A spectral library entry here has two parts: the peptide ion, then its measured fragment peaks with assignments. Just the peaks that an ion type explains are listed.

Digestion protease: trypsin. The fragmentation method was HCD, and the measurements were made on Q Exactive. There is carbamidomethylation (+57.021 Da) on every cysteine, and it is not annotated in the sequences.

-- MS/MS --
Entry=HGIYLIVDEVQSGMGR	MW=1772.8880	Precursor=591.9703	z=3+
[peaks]
mass_to_charge 136.075 rel_int 58 label immonium Y
mass_to_charge 158.092 rel_int 74 label y1-NH3
mass_to_charge 175.119 rel_int 153 label y1
mass_to_charge 195.087 rel_int 150 label b2
mass_to_charge 215.102 rel_int 215 label int. VD
mass_to_charge 215.113 rel_int 88 label y2-NH3
mass_to_charge 217.081 rel_int 65 label int. DE-CO
mass_to_charge 228.134 rel_int 62 label int. VQ
mass_to_charge 232.140 rel_int 135 label y2
mass_to_charge 245.076 rel_int 318 label int. DE
mass_to_charge 290.161 rel_int 83 label b3-H2O
mass_to_charge 308.171 rel_int 220 label b3
mass_to_charge 309.144 rel_int 164 label y6-H2O++
mass_to_charge 328.187 rel_int 54 label int. IVD
mass_to_charge 334.175 rel_int 66 label int. GIY
mass_to_charge 344.144 rel_int 139 label int. VDE
mass_to_charge 349.204 rel_int 59 label b6++
mass_to_charge 363.180 rel_int 77 label y3
mass_to_charge 420.201 rel_int 370 label y4
mass_to_charge 471.234 rel_int 369 label b4
mass_to_charge 507.233 rel_int 782 label y5
mass_to_charge 556.323 rel_int 173 label a5
mass_to_charge 584.318 rel_int 999 label b5
mass_to_charge 617.281 rel_int 176 label y6-H2O
mass_to_charge 618.265 rel_int 311 label y6-NH3
mass_to_charge 635.292 rel_int 927 label y6
mass_to_charge 669.407 rel_int 147 label a6
mass_to_charge 697.401 rel_int 848 label b6
mass_to_charge 734.359 rel_int 327 label y7
mass_to_charge 796.470 rel_int 197 label b7
mass_to_charge 845.391 rel_int 71 label y8-H2O
mass_to_charge 863.401 rel_int 161 label y8
mass_to_charge 911.497 rel_int 310 label b8
mass_to_charge 978.429 rel_int 424 label y9
mass_to_charge 1040.540 rel_int 325 label b9
mass_to_charge 1077.498 rel_int 130 label y10
Match confidence: 99%

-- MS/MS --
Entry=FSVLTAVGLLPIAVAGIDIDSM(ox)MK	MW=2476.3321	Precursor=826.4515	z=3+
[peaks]
mass_to_charge 171.112 rel_int 225 label int. AV
mass_to_charge 183.149 rel_int 813 label int. LP-CO
mass_to_charge 211.144 rel_int 614 label int. LP
mass_to_charge 235.107 rel_int 215 label b2
mass_to_charge 278.153 rel_int 182 label y2
mass_to_charge 282.181 rel_int 996 label int. PIA
mass_to_charge 316.165 rel_int 557 label b3-H2O
mass_to_charge 334.175 rel_int 251 label b3
mass_to_charge 381.248 rel_int 361 label int. GLLP
mass_to_charge 425.188 rel_int 183 label y3
mass_to_charge 448.222 rel_int 261 label y4-CH4SO
mass_to_charge 452.285 rel_int 210 label int. PIAVA
mass_to_charge 512.220 rel_int 508 label y4
mass_to_charge 563.249 rel_int 243 label y5-CH4SO
mass_to_charge 601.334 rel_int 201 label b6-H2O
mass_to_charge 627.247 rel_int 385 label y5
mass_to_charge 740.331 rel_int 347 label y6
mass_to_charge 775.434 rel_int 165 label b8
mass_to_charge 791.359 rel_int 439 label y7-CH4SO
mass_to_charge 855.356 rel_int 729 label y7
mass_to_charge 870.507 rel_int 247 label b9-H2O
mass_to_charge 888.517 rel_int 268 label b9
mass_to_charge 904.443 rel_int 174 label y8-CH4SO
mass_to_charge 961.464 rel_int 641 label y9-CH4SO
mass_to_charge 968.441 rel_int 212 label y8
mass_to_charge 983.589 rel_int 240 label b10-H2O
mass_to_charge 1001.600 rel_int 346 label b10
mass_to_charge 1025.462 rel_int 999 label y9
mass_to_charge 1032.501 rel_int 452 label y10-CH4SO
mass_to_charge 1096.500 rel_int 642 label y10
mass_to_charge 1195.566 rel_int 225 label y11
mass_to_charge 1266.608 rel_int 187 label y12
mass_to_charge 1476.741 rel_int 227 label y14
mass_to_charge 1477.743 rel_int 234 label y14 isotope
Match confidence: 90%
Next best: FSVLTAVGLLPIAVAGIDIDSMM(ox)K - 10%

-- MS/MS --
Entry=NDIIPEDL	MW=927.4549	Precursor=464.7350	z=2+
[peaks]
mass_to_charge 70.066 rel_int 247 label immonium P
mass_to_charge 84.045 rel_int 21 label immonium E-H2O
mass_to_charge 86.097 rel_int 999 label immonium L/I
mass_to_charge 87.056 rel_int 37 label a1
mass_to_charge 88.040 rel_int 95 label immonium D
mass_to_charge 102.055 rel_int 57 label immonium E
mass_to_charge 132.102 rel_int 344 label y1
mass_to_charge 199.107 rel_int 92 label int. PE-CO
mass_to_charge 202.082 rel_int 48 label a2
mass_to_charge 211.144 rel_int 14 label int. IP
mass_to_charge 227.102 rel_int 156 label int. PE
mass_to_charge 229.118 rel_int 43 label y2-H2O
mass_to_charge 230.077 rel_int 300 label b2
mass_to_charge 247.128 rel_int 117 label y2
mass_to_charge 315.166 rel_int 64 label a3
mass_to_charge 324.118 rel_int 19 label int. PED-H2O
mass_to_charge 325.150 rel_int 15 label b3-H2O
mass_to_charge 326.134 rel_int 19 label b3-NH3
mass_to_charge 342.129 rel_int 155 label int. PED
mass_to_charge 343.160 rel_int 467 label b3
mass_to_charge 455.212 rel_int 26 label y4-H2O
mass_to_charge 456.244 rel_int 24 label b4
mass_to_charge 473.223 rel_int 61 label y4
Match confidence: 99%

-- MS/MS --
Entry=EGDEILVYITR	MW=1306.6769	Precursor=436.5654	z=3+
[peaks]
mass_to_charge 102.055 rel_int 150 label a1
mass_to_charge 136.075 rel_int 811 label immonium Y
mass_to_charge 158.092 rel_int 75 label y1-NH3
mass_to_charge 175.119 rel_int 394 label y1
mass_to_charge 215.139 rel_int 103 label int. IT
mass_to_charge 243.134 rel_int 126 label int. EI
mass_to_charge 245.076 rel_int 267 label int. DE
mass_to_charge 259.139 rel_int 226 label y2-NH3
mass_to_charge 276.166 rel_int 331 label y2
mass_to_charge 276.660 rel_int 76 label y4++
mass_to_charge 284.087 rel_int 214 label b3-H2O
mass_to_charge 302.098 rel_int 168 label b3
mass_to_charge 389.250 rel_int 453 label y3
mass_to_charge 413.129 rel_int 280 label b4-H2O
mass_to_charge 415.181 rel_int 85 label int. GDEI
mass_to_charge 431.140 rel_int 148 label b4
mass_to_charge 516.229 rel_int 109 label a5
mass_to_charge 526.213 rel_int 130 label b5-H2O
mass_to_charge 544.224 rel_int 104 label b5
mass_to_charge 552.313 rel_int 999 label y4
mass_to_charge 651.381 rel_int 370 label y5
Match confidence: 99%

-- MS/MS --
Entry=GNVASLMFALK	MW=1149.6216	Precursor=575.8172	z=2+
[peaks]
mass_to_charge 84.081 rel_int 130 label immonium K-NH3
mass_to_charge 86.097 rel_int 999 label immonium L/I
mass_to_charge 87.056 rel_int 57 label immonium N
mass_to_charge 104.053 rel_int 55 label immonium M
mass_to_charge 120.081 rel_int 177 label immonium F
mass_to_charge 129.102 rel_int 130 label y1-H2O
mass_to_charge 130.086 rel_int 81 label y1-NH3
mass_to_charge 147.112 rel_int 154 label y1
mass_to_charge 155.045 rel_int 177 label b2-NH3
mass_to_charge 172.071 rel_int 877 label b2
mass_to_charge 173.128 rel_int 54 label int. SL-CO
mass_to_charge 201.123 rel_int 90 label int. SL
mass_to_charge 243.144 rel_int 83 label a3
mass_to_charge 254.113 rel_int 45 label b3-NH3
mass_to_charge 260.196 rel_int 101 label y2
mass_to_charge 271.139 rel_int 192 label b3
mass_to_charge 331.233 rel_int 96 label y3
mass_to_charge 350.152 rel_int 71 label int. MFA
mass_to_charge 478.303 rel_int 86 label y4
mass_to_charge 609.340 rel_int 68 label y5
mass_to_charge 722.427 rel_int 46 label y6
mass_to_charge 809.457 rel_int 196 label y7
mass_to_charge 880.493 rel_int 198 label y8
Match confidence: 99%

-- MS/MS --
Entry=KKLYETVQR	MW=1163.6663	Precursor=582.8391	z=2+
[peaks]
mass_to_charge 84.081 rel_int 999 label immonium K-NH3
mass_to_charge 86.097 rel_int 45 label immonium L/I
mass_to_charge 101.108 rel_int 105 label a1
mass_to_charge 136.076 rel_int 15 label immonium Y
mass_to_charge 175.119 rel_int 82 label y1
mass_to_charge 239.187 rel_int 19 label b2-H2O
mass_to_charge 240.170 rel_int 45 label b2-NH3
mass_to_charge 242.186 rel_int 18 label int. KL
mass_to_charge 257.197 rel_int 102 label b2
mass_to_charge 286.151 rel_int 29 label y2-NH3
mass_to_charge 303.177 rel_int 19 label y2
mass_to_charge 352.271 rel_int 30 label b3-H2O
mass_to_charge 353.254 rel_int 12 label b3-NH3
mass_to_charge 370.281 rel_int 60 label b3
mass_to_charge 503.294 rel_int 80 label y4
mass_to_charge 510.282 rel_int 14 label y8-NH3++
mass_to_charge 518.793 rel_int 100 label y8++
mass_to_charge 574.331 rel_int 39 label precursor-NH3++
mass_to_charge 632.336 rel_int 98 label y5
mass_to_charge 795.399 rel_int 268 label y6
mass_to_charge 908.483 rel_int 481 label y7
mass_to_charge 1036.578 rel_int 109 label y8
Match confidence: 99%